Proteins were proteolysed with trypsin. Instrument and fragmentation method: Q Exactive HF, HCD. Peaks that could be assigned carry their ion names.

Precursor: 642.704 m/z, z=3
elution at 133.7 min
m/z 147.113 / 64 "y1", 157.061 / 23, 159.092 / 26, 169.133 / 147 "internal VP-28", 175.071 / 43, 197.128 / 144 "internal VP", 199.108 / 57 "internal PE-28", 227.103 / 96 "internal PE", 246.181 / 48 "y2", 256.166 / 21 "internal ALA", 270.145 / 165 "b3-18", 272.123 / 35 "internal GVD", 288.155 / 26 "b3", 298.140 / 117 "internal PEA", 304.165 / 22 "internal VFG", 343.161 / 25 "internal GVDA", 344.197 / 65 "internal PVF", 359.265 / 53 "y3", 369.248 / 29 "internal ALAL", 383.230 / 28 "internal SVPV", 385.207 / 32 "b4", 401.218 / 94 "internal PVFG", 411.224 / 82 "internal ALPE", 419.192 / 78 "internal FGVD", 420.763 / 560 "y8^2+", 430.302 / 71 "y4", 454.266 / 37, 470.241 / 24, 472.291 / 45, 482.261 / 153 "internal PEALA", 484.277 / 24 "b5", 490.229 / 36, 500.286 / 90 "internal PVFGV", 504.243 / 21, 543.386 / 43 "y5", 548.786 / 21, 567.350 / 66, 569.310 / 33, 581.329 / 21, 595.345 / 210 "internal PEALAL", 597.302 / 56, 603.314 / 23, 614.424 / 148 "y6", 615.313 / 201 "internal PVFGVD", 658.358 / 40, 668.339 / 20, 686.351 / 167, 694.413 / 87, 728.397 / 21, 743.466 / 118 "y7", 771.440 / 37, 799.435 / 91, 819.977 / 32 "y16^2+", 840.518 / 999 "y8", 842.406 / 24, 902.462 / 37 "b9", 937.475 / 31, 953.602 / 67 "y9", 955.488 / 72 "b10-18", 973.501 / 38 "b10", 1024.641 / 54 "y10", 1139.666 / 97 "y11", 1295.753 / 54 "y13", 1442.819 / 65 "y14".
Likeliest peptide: TSVPVFGVDALPEALALVK, probability 99%
Modified residues: none | Formula: C90H148N20O26 | Calculated monoisotopic mass: 1925.0874 Da | Explained intensity: 82% | Cleavages seen: 15 of 18 | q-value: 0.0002 | Precursor neutral mass: 1925.090 Da | Residues whose order the peaks leave open: T1-V3, G7-V8